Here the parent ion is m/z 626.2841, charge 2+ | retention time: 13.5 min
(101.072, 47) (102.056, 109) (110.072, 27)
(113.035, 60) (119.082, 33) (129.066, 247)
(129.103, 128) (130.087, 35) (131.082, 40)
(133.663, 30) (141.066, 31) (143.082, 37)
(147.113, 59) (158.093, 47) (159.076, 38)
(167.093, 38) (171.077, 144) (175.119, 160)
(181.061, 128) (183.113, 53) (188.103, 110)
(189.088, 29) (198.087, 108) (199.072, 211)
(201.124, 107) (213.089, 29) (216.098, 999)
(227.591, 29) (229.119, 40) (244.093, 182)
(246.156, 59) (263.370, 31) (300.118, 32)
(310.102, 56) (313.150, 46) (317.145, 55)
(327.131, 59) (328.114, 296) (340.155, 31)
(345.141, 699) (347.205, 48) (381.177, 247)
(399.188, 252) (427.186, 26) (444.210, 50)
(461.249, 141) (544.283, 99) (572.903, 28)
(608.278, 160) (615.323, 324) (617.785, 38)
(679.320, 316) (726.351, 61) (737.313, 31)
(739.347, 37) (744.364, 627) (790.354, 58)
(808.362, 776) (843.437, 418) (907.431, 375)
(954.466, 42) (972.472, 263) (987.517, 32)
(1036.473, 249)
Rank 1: TNEVEAM(ox)NTAR
Probability: 0.99
Elemental formula: C48H82N16O21S
Explained intensity: 76%
Protein's organism: Chlorella vulgaris
Observed mass: 1250.554 Da
Order not shown by the fragments: T1-N2
Matched peaks:
216.098,b_2
808.362,y_7
345.141,b_3
744.364,y_7-CH4SO
843.437,y_8-CH4SO
907.431,y_8
615.323,y_6-CH4SO
679.320,y_6
328.114,b_3-NH3
972.472,y_9-CH4SO
1036.473,y_9
199.072,b_2-NH3
244.093,internal NE
608.278,y_5
175.119,y_1
461.249,y_4
188.103,a_2
102.056,imm(E)
198.087,b_2-H2O
201.124,internal EV-CO
544.283,y_5-CH4SO
327.131,b_3-H2O
246.156,y_2
790.354,y_7-H2O
317.145,a_3
444.210,b_4
347.205,y_3
158.093,y_1-NH3
229.119,internal EV
427.186,b_4-NH3

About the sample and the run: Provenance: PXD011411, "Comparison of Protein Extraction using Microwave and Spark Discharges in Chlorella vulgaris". Organism: Chlorella vulgaris. Conditions of this sample: material: whole cells; treatment: spark discharge; extract: pellet; time: directly processed. Enzyme: trypsin. Instrument and fragmentation method: Q Exactive, HCD.